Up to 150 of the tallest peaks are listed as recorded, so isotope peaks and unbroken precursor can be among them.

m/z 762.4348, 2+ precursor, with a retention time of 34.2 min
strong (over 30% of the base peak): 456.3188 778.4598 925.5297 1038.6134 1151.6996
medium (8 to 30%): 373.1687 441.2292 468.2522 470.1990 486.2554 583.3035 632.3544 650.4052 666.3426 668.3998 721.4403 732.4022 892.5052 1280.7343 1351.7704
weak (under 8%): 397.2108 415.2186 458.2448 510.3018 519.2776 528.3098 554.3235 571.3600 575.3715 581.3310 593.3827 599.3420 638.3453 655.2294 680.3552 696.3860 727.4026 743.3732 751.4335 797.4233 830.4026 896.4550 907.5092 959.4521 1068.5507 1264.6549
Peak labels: y4 456.3188, y5 +H 593.3827, y6 +G 650.4052, y7 +A 721.4403, y8 +G 778.4598, y9 +F 925.5297, y10 +L 1038.6134, y11 +L 1151.6996, y12 +E 1280.7343, y13 +A 1351.7704, b4 373.1687, b5 +L 486.2554, b6 +L 599.3420, b11 1068.5507, b12²⁺ +P 583.3035, b13 +V 1264.6549, y12-NH3²⁺ 632.3544, b5-H2O 468.2522, b6-H2O 581.3310, int(TAEL) 415.2186
Top hit: ATAELLFGAGHPVIK, almost certain, 99%
Residues the ladder does not order: A1-T2, I14-K15

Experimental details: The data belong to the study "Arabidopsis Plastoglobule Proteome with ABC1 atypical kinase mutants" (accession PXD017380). Species: Arabidopsis thaliana. Recorded for this sample: strain: Col-0; time: 2.5 weeks growth; medium: soil, 16 hour photoperiod. Proteolysis: trypsin. Data were collected on Q Exactive.